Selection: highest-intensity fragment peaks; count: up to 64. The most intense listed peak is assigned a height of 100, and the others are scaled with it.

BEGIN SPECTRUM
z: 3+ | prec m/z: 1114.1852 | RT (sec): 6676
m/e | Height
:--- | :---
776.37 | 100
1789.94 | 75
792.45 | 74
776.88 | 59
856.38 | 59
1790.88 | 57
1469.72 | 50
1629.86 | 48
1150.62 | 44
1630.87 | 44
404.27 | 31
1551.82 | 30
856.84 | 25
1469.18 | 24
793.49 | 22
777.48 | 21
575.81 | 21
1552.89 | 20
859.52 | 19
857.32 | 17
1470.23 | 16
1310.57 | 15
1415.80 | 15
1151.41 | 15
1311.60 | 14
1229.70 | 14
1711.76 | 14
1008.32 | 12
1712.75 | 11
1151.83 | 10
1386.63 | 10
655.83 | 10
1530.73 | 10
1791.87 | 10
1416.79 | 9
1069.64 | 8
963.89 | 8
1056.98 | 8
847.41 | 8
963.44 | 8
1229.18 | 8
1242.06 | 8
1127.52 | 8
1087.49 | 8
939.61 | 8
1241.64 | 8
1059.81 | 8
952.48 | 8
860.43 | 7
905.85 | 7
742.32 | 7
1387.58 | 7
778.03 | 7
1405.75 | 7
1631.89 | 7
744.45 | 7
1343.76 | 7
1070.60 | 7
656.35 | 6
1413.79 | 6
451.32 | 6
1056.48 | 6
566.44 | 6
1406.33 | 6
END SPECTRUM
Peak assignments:
451.32: y1 +K[TMTpro]
566.44: y2 +D
792.45: y4 +PE
952.48: y5 +C[Carbamidomethyl]
1150.62: y7 +PT
575.81: y7^2
1310.57: y8 +C[Carbamidomethyl]
655.83: y8^2
1551.82: y11 +PGS
776.37: y11^2
1711.76: y12 +C[Carbamidomethyl]
856.38: y12^2
905.85: y13^2 +V
1056.48: y15^2 +WD
1241.64: y18^2 +PLC[Carbamidomethyl]
1469.18: y22^2
404.27: b1 +[TMTpro]-V
744.45: b4 +PGW
859.52: b5 +D
1069.64: b7 +PL
1229.70: b8 +C[Carbamidomethyl]
1415.80: b9 +W
1530.73: b10 +D
1629.86: b11 +V
1789.94: b12 +C[Carbamidomethyl]
847.41: y12-18^2
1127.52: y16-18^2
963.89: y14^2 or b14-18^2
793.49: y4 iso1
860.43: b5 iso1
1070.60: b7 iso1
1311.60: y8 iso1
1416.79: b9 iso1
1552.89: y11 iso1
1630.87: b11 iso1
1712.75: y12 iso1
1790.88: b12 iso1
Leading candidate: [TMTpro]-VPGWDPLC[Carbamidomethyl]WDVC[Carbamidomethyl]PGSC[Carbamidomethyl]PTC[Carbamidomethyl]PEDK[TMTpro]
Posterior probability: 0.99
Lower-ranked matches: nothing close
Modifications: a TMTpro tag on the N-terminus, carbamidomethylation on C8, carbamidomethylation on C12, carbamidomethylation on C16, carbamidomethylation on C19 and a TMTpro tag on K23
Mass error: +0.6 ppm
Backbone bonds with an ion: 15 of 22
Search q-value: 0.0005
Source protein: VWFD domain-containing protein (F7GIC0)
Residues: 715-737
Species: Macaca mulatta

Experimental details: Source species: Macaca mulatta. Conditions of this sample: run type: fraction series; material: seminal fluid; mixed conditions: pre-THC, moderate THC, heavy THC and post-discontinuation samples plus pooled reference. Cleavage enzyme: trypsin. Source instrument: Orbitrap Fusion. Fragment tolerance: 0.5 m/z.